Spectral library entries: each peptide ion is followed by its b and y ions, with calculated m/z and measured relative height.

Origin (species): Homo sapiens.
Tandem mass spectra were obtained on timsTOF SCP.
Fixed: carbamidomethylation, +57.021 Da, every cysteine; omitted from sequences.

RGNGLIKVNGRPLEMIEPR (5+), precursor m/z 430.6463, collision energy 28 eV
385.194/999 [b(4)] 514.298/988 [y(4)] 328.173/677 [b(3)] 401.214/601 [y(3)]
611.362/601 [b(6)] 498.278/548 [b(5)] 583.349/537 [b(11)^2] 272.172/526 [y(2)]
739.457/354 [b(7)] 774.381/215 [y(6)]

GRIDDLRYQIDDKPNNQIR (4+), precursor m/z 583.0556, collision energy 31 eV
741.400/999 [y(6)] 371.204/990 [y(6)^2] 557.268/853 [b(5)] 644.347/801 [y(5)]
492.765/766 [y(8)^2] 416.262/749 [y(3)] 559.291/732 [b(9)^2] 730.860/723 [b(12)^2]
550.278/706 [y(9)^2] 435.251/672 [y(7)^2] 288.203/474 [y(2)] 794.908/465 [b(13)^2]
673.347/456 [b(11)^2] 869.495/448 [y(7)] 984.522/413 [y(8)] 442.241/379 [b(4)]
615.833/362 [b(10)^2] 530.305/319 [y(4)] 670.352/319 [b(6)]

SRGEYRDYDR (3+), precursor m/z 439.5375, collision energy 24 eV
444.204/999 [y(6)^2] 514.233/824 [b(8)^2] 537.236/656 [y(8)^2] 430.204/598 [b(4)]
508.725/583 [y(7)^2] 453.209/489 [y(3)] 571.747/438 [b(9)^2] 432.702/423 [b(7)^2]
375.188/350 [b(6)^2] 568.236/321 [y(4)]

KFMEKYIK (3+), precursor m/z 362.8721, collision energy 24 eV
536.254/999 [b(4)] 680.398/714 [y(5)] 551.355/692 [y(4)] 479.757/637 [y(7)^2]
811.438/549 [y(6)] 423.260/516 [y(3)] 827.412/230 [b(6)]

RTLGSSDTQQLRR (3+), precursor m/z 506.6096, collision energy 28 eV
401.238/999 [y(6)^2] 371.240/480 [b(3)] 574.294/457 [y(10)^2] 801.469/331 [y(6)]
681.360/320 [y(12)^2] 630.836/314 [y(11)^2] 700.421/291 [y(5)] 572.363/280 [y(4)]
602.326/268 [b(6)] 428.262/131 [b(4)] 717.353/57 [b(7)]

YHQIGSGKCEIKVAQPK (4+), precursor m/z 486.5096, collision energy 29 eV
429.188/999 [b(3)] 757.922/806 [y(14)^2] 301.130/618 [b(2)] 443.261/596 [y(4)]
542.272/546 [b(4)] 672.869/513 [y(12)^2] 542.330/486 [y(5)] 372.177/475 [b(7)^2]
244.166/453 [y(2)] 335.716/441 [y(6)^2] 670.425/359 [y(6)] 599.294/353 [b(5)]
743.347/326 [b(7)] 686.326/315 [b(6)] 516.240/270 [b(9)^2] 701.380/243 [y(13)^2]
372.224/204 [y(3)] 637.303/188 [b(11)^2] 783.509/188 [y(7)] 580.761/132 [b(10)^2]